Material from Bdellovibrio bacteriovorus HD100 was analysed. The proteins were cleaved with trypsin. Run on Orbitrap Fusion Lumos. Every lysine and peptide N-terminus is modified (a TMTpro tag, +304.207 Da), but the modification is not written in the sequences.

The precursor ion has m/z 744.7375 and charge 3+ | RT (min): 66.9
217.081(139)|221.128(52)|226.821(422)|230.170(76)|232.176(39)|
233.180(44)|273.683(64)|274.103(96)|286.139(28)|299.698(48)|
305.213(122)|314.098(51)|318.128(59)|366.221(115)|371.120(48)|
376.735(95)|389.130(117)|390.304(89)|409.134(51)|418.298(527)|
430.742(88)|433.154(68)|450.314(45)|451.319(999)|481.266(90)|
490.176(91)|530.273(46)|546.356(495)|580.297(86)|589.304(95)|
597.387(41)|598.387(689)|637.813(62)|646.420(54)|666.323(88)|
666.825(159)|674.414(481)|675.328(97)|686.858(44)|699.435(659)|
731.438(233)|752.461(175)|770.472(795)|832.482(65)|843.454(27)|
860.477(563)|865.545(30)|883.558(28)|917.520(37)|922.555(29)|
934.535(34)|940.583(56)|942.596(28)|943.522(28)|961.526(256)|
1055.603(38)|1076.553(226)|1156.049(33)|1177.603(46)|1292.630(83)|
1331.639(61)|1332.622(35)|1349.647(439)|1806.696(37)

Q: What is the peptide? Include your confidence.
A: IQQGETDTDGIATFK, probability 0.99

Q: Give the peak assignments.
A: y1 451.319; y4 770.472; y2 598.387; y3 699.435; b5 860.477; b1 418.298; b2 546.356; b3 674.414; b10 1349.647; b6 961.526; b4 731.438; b7 1076.553; y4-18 752.461; internal TD 217.081; cleaved tag 305.213; internal DTDG 389.130; internal TDG 274.103; y4-18^2 376.735; a1 390.304; b9 1292.630; internal TDTD 433.154; a5 832.482; b10-18 1331.639; internal TDT 318.128; y6 940.583; a3 646.420; y2^2 299.698; b8 1177.603; y7 1055.603; b10-17 1332.622; y5-18 865.545; b6-18 943.522; internal DGI 286.139; y5 883.558; b5-17 843.454